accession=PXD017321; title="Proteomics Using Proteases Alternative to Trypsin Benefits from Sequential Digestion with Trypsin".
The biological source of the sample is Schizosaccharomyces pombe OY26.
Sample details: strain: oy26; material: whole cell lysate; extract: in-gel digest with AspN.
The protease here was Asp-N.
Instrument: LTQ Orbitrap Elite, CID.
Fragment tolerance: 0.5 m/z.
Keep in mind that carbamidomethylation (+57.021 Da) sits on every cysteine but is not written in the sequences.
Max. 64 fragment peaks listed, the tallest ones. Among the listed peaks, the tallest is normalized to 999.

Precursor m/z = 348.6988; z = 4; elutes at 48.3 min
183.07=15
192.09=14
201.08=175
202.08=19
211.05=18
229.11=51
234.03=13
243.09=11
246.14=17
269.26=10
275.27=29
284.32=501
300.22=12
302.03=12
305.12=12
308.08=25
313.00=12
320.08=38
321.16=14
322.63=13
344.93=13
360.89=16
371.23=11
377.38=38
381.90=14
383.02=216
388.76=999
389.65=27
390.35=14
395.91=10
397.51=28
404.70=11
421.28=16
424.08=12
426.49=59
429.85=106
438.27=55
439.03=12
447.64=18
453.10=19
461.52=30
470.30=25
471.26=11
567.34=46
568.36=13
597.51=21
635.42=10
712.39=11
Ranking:
  DLNQKLIPSHAR (secure, 99%)
Modified residues: none
Mass error: -1.4 ppm
Bond coverage: 3 of 11
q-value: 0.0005
Source protein: Protein kinase gsk3 (gsk3, Q10452)
Position in protein: 355-366
Precursor neutral mass: 1390.766 Da
Stretches of unproven order: D1-K5, S9-R12
Peaks accounted for:
183.07=15 [unassigned]
192.09=14 [unassigned]
201.08=175 [a2]
202.08=19 [unassigned]
211.05=18 [unassigned]
229.11=51 [unassigned]
234.03=13 [unassigned]
243.09=11 [unassigned]
246.14=17 [unassigned]
269.26=10 [unassigned]
275.27=29 [unassigned]
284.32=501 [y5++]
300.22=12 [unassigned]
302.03=12 [unassigned]
305.12=12 [unassigned]
308.08=25 [unassigned]
313.00=12 [unassigned]
320.08=38 [unassigned]
321.16=14 [unassigned]
322.63=13 [unassigned]
344.93=13 [unassigned]
360.89=16 [unassigned]
371.23=11 [unassigned]
377.38=38 [unassigned]
381.90=14 [unassigned]
383.02=216 [unassigned]
388.76=999 [unassigned]
389.65=27 [unassigned]
390.35=14 [unassigned]
395.91=10 [unassigned]
397.51=28 [y7++]
404.70=11 [unassigned]
421.28=16 [unassigned]
424.08=12 [unassigned]
426.49=59 [unassigned]
429.85=106 [unassigned]
438.27=55 [unassigned]
439.03=12 [unassigned]
447.64=18 [unassigned]
453.10=19 [unassigned]
461.52=30 [unassigned]
470.30=25 [y4]
471.26=11 [unassigned]
567.34=46 [y5]
568.36=13 [y5 isotope]
597.51=21 [unassigned]
635.42=10 [unassigned]
712.39=11 [unassigned]